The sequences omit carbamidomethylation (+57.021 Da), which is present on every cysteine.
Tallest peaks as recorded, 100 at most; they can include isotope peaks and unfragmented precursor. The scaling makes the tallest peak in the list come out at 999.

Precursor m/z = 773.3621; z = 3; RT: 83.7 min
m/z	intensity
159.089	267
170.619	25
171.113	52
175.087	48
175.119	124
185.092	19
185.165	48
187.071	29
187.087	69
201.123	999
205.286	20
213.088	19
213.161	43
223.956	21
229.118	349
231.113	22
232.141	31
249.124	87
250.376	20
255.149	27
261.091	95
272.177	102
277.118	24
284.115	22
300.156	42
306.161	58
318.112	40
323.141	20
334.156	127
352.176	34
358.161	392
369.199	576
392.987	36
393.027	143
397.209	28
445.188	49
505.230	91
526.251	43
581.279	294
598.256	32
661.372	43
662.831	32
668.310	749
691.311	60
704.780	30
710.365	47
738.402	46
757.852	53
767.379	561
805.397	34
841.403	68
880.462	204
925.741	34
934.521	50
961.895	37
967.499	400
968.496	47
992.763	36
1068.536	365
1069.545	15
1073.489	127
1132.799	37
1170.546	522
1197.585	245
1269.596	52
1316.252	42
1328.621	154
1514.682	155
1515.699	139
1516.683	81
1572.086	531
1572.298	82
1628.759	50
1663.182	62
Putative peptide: DIEFWLGEMETSLVSPDHGR (firm, 99%)
Mods: none
Chemical formula: C102H152N26O34S
Backbone bonds with an ion: 16 of 19
Protein: Spectrin alpha chain (A0A5K4F8H0)
Location: 1615-1634
Protein's organism: Schistosoma mansoni
Neutral mass: 2317.064 Da
Stretches of unproven order: D1-I2, G7-E8, P16-D17
Annotated peaks: 201.123 a(2) | 668.310 y(6) | 369.199 y(3) | 767.379 y(7) | 967.499 y(9) | 358.161 b(3) | 1068.536 y(10) | 229.118 b(2) | 581.279 y(5) | 159.089 W immonium | 1197.585 y(11) | 880.462 y(8) | 1514.682 y(14) | 1328.621 y(12) | 334.156 internal FW | 175.119 y(1) | 261.091 internal EM | 505.230 b(4) | 249.124 internal EF-CO | 691.311 b(5) | 306.161 internal FW-CO | 757.852 y(14)^2 | 171.113 internal LG | 968.496 y(9)+i | 300.156 internal LGE | 318.112 internal GEM | 352.176 y(3)-NH3 | 232.141 y(2) | 187.071 internal GE | 277.118 internal EF | 185.092 internal SP | 213.088 internal PD | 1069.545 y(10)+i
Probably mixed in: IVLGPEELTVVPTMMYCVIR, 3+, precursor 774.08. Ions: 213.161 b(2) | 710.365 y(5) | 738.402 b(7) | 841.403 y(6) | 1073.489 y(8) | 1170.546 y(9)

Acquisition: This sample is of Schistosoma mansoni origin. Conditions of this sample: material: esophageal fragment; time: adult, 45 days after mouse infection. Proteins were digested with trypsin.